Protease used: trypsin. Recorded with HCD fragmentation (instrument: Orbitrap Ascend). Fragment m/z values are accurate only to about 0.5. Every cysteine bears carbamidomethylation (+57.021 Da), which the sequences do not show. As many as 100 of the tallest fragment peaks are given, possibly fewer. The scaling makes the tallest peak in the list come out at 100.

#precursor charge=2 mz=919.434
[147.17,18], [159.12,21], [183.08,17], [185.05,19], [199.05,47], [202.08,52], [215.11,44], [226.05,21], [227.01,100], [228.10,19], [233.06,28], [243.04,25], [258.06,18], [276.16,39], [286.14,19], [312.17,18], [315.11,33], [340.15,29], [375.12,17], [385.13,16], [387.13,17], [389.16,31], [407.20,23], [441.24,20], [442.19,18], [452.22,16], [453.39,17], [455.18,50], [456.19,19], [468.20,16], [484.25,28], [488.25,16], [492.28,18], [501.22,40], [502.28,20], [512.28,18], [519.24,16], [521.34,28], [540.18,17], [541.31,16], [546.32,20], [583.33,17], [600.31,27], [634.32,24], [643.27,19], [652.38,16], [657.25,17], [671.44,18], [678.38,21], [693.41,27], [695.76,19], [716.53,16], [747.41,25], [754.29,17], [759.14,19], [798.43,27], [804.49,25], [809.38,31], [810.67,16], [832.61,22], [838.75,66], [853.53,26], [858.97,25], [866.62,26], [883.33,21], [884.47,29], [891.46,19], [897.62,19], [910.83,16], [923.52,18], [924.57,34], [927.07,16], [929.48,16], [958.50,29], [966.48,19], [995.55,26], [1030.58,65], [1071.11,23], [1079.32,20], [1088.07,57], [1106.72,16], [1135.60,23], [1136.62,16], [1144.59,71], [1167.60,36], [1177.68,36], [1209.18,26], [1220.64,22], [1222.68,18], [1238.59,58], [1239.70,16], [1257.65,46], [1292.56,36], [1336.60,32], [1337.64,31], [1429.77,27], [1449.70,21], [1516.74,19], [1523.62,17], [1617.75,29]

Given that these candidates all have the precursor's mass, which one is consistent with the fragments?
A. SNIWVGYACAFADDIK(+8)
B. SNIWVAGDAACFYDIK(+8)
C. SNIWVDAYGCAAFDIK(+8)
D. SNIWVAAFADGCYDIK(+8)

SNIWVAGDAACFYDIK(+8), option B. Series b and y, matched ions: 10 for A, 15 for B, 8 for C and 11 for D.

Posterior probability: 99%
Marked peaks:
546.32  y4
693.41  y5
853.53  y6
924.57  y7
995.55  y8
1167.60  y10
1238.59  y11
1337.64  y12
1523.62  y13
202.08  b2
315.11  b3
501.22  b4
600.31  b5
671.44  b6
1292.56  b12
185.05  b2-NH3
484.25  b4-NH3
583.33  b5-NH3
643.27  a6
159.12  imm. W
1239.70  y11 13C